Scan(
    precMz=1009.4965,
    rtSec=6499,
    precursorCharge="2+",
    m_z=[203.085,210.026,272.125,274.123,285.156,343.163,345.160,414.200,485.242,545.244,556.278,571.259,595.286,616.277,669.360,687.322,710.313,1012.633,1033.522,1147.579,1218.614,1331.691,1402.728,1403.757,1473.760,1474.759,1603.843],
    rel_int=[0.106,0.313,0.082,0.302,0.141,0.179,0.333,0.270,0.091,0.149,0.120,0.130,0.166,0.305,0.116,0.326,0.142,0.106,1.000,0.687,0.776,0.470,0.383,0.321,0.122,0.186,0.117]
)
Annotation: 203.085 [b2] | 272.125 [internal AAE] | 274.123 [b3] | 343.163 [internal AAAE] | 345.160 [b4] | 545.244 [b6] | 595.286 [y5] | 616.277 [b7] | 687.322 [b8] | 710.313 [y6] | 1033.522 [y9] | 1147.579 [y10] | 1218.614 [y11] | 1331.691 [y12] | 1402.728 [y13] | 1473.760 [y14] | 1474.759 [y14 iso1]
Proposed peptides:
  AMAAAEAAIANPLLDETSMK (confidence 99%)
Theoretical neutral mass: 2016.9860 Da; Cleavages seen: 11 of 19; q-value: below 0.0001; Order taken from the database: A1-M2, A5-E6, P12-L14, E16-K20

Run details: Digest: trypsin. Measured on Q Exactive.